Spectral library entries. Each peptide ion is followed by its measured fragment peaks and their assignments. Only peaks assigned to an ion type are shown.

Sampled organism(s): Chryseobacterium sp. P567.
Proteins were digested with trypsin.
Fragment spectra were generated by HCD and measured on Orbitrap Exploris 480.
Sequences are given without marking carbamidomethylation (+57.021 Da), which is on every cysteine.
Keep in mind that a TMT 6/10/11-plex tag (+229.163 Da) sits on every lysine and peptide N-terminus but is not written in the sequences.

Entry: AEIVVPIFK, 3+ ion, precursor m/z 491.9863
120.081 = 5 immonium F;
183.149 = 46 internal-PI-CO;
211.144 = 14 internal-PI;
230.170 = 12 cleaved tag;
273.212 = 1 a1;
301.207 = 5 b1;
358.213 = 1 internal-PIF;
367.244 = 11 y4^2+;
376.276 = 26 y1;
402.255 = 3 a2;
430.250 = 34 b2;
515.339 = 14 a3;
523.344 = 97 y2;
543.333 = 81 b3;
614.407 = 9 a4;
636.427 = 23 y3;
642.402 = 100 b4;
713.475 = 3 a5;
733.480 = 49 y4;
741.470 = 31 b5
Reliability: 0.99

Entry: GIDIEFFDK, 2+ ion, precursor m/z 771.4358
120.081 = 16 immonium F;
230.170 = 100 cleaved tag;
287.192 = 16 b1;
372.281 = 10 a2;
376.276 = 63 y1;
400.276 = 10 b2;
491.303 = 9 y2;
515.303 = 60 b3;
628.385 = 11 b4;
638.371 = 11 y3;
757.430 = 25 b5;
762.424 = 7 parent-H2O^2+;
785.438 = 15 y4;
904.497 = 14 b6;
914.479 = 15 y5;
1027.566 = 23 y6;
1142.595 = 10 y7;
1166.593 = 24 b8
Reliability: 0.99

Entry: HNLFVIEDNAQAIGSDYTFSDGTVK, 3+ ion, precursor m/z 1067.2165
136.076 = 14 immonium Y;
200.103 = 16 internal-AQ;
230.170 = 26 cleaved tag;
371.216 = 27 b4^2+;
376.276 = 70 y1;
420.750 = 37 b5^2+;
475.344 = 31 y2;
477.292 = 16 b6^2+;
481.272 = 17 b2;
541.814 = 14 b7^2+;
594.356 = 36 b3;
599.327 = 35 b8^2+;
633.413 = 81 y4;
656.348 = 32 b9^2+;
656.849 = 36 b9^2+ M+1;
691.867 = 57 b10^2+;
692.369 = 77 b10^2+ M+1;
741.424 = 67 b4;
747.385 = 16 b11-NH3^2+;
747.884 = 18 b11-NH3^2+ M+1;
748.444 = 28 y5;
755.896 = 20 b11^2+;
756.397 = 21 b11^2+ M+1;
791.414 = 24 b12^2+;
791.915 = 31 b12^2+ M+1;
835.471 = 55 y6;
840.492 = 100 b5;
953.576 = 57 b6;
982.540 = 47 y7;
1082.619 = 22 b7;
1083.598 = 43 y8;
1197.646 = 20 b8;
1198.649 = 21 b8 M+1;
1246.653 = 16 y9;
1247.653 = 17 y9 M+1;
1311.688 = 14 b9;
1505.729 = 32 y12;
1506.734 = 39 y12 M+1
Reliability: 0.99